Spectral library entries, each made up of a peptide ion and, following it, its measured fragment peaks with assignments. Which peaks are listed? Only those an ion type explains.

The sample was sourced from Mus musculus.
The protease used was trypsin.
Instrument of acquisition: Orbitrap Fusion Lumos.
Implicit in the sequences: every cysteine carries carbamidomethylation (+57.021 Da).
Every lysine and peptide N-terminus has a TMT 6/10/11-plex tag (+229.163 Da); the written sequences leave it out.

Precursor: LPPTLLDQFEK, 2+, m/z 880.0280
120.081: 14 <imm. F>
230.171: 100 <intact tag>
278.150: 2 <PPT-H2O internal>
294.182: 4 <PTL-H2O internal>
296.161: 6 <PPT internal>
312.193: 3 <PTL internal>
315.260: 26 <a1>
343.255: 22 <b1>
357.178: 1 <LDQ internal>
376.277: 17 <y1>
409.246: 6 <PPTL internal>
440.307: 2 <b2>
505.319: 7 <y2>
522.330: 2 <PPTLL internal>
540.304: 3 <PTLLD internal>
637.357: 5 <PPTLLD internal>
652.388: 6 <y3>
708.902: 2 <y10^2+>
762.436: 2 <y4-H2O>
763.421: 4 <y4-NH3>
780.447: 9 <y4>
895.474: 8 <y5>
1008.557: 6 <y6>
1121.644: 2 <y7>
1222.688: 2 <y8>
1319.739: 2 <y9>
1416.800: 4 <y10>
1417.799: 4 <y10 isotope>
Estimated confidence: high, 99%

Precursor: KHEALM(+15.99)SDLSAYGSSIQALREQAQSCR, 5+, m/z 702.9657
136.076: 96 <imm. Y>
173.129: 8 <LS-CO internal>
175.119: 17 <y1>
183.113: 7 <LS-H2O internal>
201.124: 6 <LS internal>
221.093: 8 <YG internal>
230.171: 24 <intact tag>
308.861: 10 <b4^3+>
318.124: 6 <y2-NH3>
346.556: 7 <b5^3+>
362.748: 8 <b2^2+>
395.568: 14 <b6^3+>
405.156: 6 <y3-NH3>
422.183: 7 <y3>
427.269: 33 <b3^2+>
462.788: 52 <b4^2+>
462.921: 20 <b8^3+>
519.331: 58 <b5^2+>
574.287: 6 <y9^2+>
587.430: 7 <b1>
592.849: 21 <b6^2+>
593.350: 21 <b6^2+ isotope>
609.806: 14 <y10^2+>
610.307: 14 <y10^2+ isotope>
621.279: 8 <y5>
636.365: 8 <b7^2+>
665.325: 6 <y11-NH3^2+>
665.825: 6 <y11-NH3^2+ isotope>
673.835: 25 <y11^2+>
684.873: 6 <b8-H2O^2+>
693.878: 93 <b8^2+>
730.378: 12 <y12^2+>
730.879: 15 <y12^2+ isotope>
749.338: 10 <y6>
750.420: 13 <b9^2+>
750.922: 15 <b9^2+ isotope>
773.894: 12 <y13^2+>
774.395: 18 <y13^2+ isotope>
784.931: 25 <b10-H2O^2+>
785.433: 32 <b10-H2O^2+ isotope>
793.937: 12 <b10^2+>
794.438: 13 <b10^2+ isotope>
817.410: 22 <y14^2+>
817.911: 27 <y14^2+ isotope>
820.449: 7 <b11-H2O^2+>
820.951: 8 <b11-H2O^2+ isotope>
829.453: 8 <b11^2+>
836.916: 7 <y15-H2O^2+>
837.416: 13 <y15-H2O^2+ isotope>
845.920: 67 <y15^2+>
846.422: 100 <y15^2+ isotope>
878.381: 13 <y7>
918.947: 8 <y16-NH3^2+>
927.452: 34 <y16^2+>
927.954: 50 <y16^2+ isotope>
962.971: 11 <y17^2+>
963.472: 23 <y17^2+ isotope>
997.983: 5 <y18-NH3^2+>
1006.486: 14 <y18^2+>
1006.988: 23 <y18^2+ isotope>
1017.455: 8 <y8-NH3>
1130.540: 7 <y9-NH3>
1184.687: 6 <b6>
1201.577: 10 <y10-NH3>
1329.636: 8 <y24^2+>
Estimated confidence: high, 99%